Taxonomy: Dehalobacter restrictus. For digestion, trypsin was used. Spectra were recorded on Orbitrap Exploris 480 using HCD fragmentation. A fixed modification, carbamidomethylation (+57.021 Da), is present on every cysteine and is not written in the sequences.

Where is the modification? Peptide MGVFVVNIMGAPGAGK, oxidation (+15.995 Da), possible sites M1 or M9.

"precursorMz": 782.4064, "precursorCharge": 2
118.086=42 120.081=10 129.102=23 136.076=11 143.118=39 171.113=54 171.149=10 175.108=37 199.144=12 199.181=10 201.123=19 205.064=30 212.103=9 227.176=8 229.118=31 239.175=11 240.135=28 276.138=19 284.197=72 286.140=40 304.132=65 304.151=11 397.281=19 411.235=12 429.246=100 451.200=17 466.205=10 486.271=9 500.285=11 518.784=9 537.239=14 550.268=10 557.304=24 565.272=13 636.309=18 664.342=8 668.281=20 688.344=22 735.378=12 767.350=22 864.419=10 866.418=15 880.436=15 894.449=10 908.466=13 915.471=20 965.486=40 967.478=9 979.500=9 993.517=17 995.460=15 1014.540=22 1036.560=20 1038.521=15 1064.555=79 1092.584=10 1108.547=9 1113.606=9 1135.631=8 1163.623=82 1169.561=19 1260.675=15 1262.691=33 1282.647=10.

Compatible with b2 at 205.064, b3 at 304.132 and y11 at 1014.540: M1. Not compatible: M9. M[Oxidation]GVFVVNIMGAPGAGK, modified at M1.

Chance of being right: 99%
What each peak is: {"y5": 429.246, "y6 +A": 500.285, "y7 +G": 557.304, "y8 +M": 688.344, "y10 +NI": 915.471, "y11 +V": 1014.540, "y12 +V": 1113.606, "y13 +F": 1260.675, "b2 +M[Oxidation]G": 205.064, "b3 +V": 304.132, "b4 +F": 451.200, "b5 +V": 550.268, "y1-H2O": 129.102, "b3-CH4SO": 240.135, "b5-CH4SO": 486.271, "a3": 276.138, "Imm-F": 120.081}